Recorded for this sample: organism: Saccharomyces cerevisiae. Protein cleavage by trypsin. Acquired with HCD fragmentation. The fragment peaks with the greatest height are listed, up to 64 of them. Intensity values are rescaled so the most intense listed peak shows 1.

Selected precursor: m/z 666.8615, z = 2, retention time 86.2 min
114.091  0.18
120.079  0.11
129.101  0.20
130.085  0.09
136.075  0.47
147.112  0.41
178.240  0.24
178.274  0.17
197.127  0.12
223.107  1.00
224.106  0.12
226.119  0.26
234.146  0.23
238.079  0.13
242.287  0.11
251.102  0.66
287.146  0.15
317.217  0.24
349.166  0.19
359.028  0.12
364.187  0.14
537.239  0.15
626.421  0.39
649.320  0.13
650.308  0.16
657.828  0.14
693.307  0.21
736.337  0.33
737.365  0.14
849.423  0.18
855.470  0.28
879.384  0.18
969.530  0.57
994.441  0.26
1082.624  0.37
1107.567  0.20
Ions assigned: {"223.107": "a2", "251.102": "b2", "969.530": "y9", "136.075": "Imm-Y", "147.112": "y1", "626.421": "y6", "1082.624": "y10", "317.217": "y3", "129.101": "y1-H2O", "364.187": "b3", "130.085": "y1-NH3"}
Candidate peptides:
1) SYLNDNPLVAVK, 0.90
Calculated monoisotopic mass: 1331.7085 Da
Precursor error: -0.1 ppm
Bond coverage: 5 of 11
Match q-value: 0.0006
Residues the ladder does not order: S1-Y2, N4-N6, P7-V9, A10-V11